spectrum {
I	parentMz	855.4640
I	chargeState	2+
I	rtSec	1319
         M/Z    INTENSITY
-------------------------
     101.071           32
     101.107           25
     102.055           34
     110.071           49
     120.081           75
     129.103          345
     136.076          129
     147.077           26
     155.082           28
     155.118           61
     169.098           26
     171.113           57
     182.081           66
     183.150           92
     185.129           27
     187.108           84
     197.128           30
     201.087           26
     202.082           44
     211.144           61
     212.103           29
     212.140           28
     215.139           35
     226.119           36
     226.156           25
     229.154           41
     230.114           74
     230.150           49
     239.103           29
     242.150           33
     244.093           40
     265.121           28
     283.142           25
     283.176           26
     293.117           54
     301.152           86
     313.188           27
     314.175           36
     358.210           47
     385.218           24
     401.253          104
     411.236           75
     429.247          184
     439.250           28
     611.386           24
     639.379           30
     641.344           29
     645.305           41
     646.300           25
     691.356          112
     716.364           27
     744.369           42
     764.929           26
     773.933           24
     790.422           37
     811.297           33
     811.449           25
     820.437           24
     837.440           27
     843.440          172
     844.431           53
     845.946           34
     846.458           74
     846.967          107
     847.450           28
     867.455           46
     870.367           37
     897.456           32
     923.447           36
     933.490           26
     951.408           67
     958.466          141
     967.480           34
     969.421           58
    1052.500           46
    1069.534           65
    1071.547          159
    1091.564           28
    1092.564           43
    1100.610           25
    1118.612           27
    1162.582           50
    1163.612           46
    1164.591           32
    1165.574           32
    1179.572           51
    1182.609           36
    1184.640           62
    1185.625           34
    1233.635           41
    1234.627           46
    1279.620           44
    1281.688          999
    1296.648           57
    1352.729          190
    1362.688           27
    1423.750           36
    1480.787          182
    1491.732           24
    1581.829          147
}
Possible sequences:
1. KTGAAPIIDVVRSGYY | 0.99
PTMs: none
Precursor error: -0.8 ppm
Intensity explained: 55%
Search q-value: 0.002
Protein: Large ribosomal subunit protein uL15 (RPL27A, P46776)
Protein's organism: Homo sapiens
Precursor neutral mass: 1708.913 Da
Peptide ends: one end was not made by the enzyme
Order not fixed by the main ion series: R12-Y15
Assigned peaks:
101.107,a1
136.076,imm Y
169.098,internal AP
182.081,y1
183.150,internal PI-CO
211.144,internal PI
212.103,internal TGA-H2O
212.140,b2-H2O
230.114,internal TGA
230.150,b2
301.152,internal TGAA
358.210,b4
401.253,a5
411.236,b5-H2O
429.247,b5
611.386,a7
639.379,b7
641.344,y11++
645.305,y5
744.369,y6
764.929,b15++
843.440,y7
846.458,p-H2O++
846.967,p-NH3++
958.466,y8
1071.547,y9
1184.640,y10
1281.688,y11
1352.729,y12
1423.750,y13
1480.787,y14
1581.829,y15

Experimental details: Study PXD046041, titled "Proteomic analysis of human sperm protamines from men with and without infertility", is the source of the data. The specimen is from Homo sapiens. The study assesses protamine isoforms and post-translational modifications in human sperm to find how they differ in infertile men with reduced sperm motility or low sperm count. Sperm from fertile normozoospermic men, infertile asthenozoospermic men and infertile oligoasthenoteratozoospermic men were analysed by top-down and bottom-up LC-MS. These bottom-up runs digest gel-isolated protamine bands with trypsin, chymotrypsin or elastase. Sample conditions: material: sperm; extract: acid-extracted protamines, gel bands of protamine 1 and 2. Peptides were generated by digestion with chymotrypsin. Instrument: Orbitrap Fusion Lumos.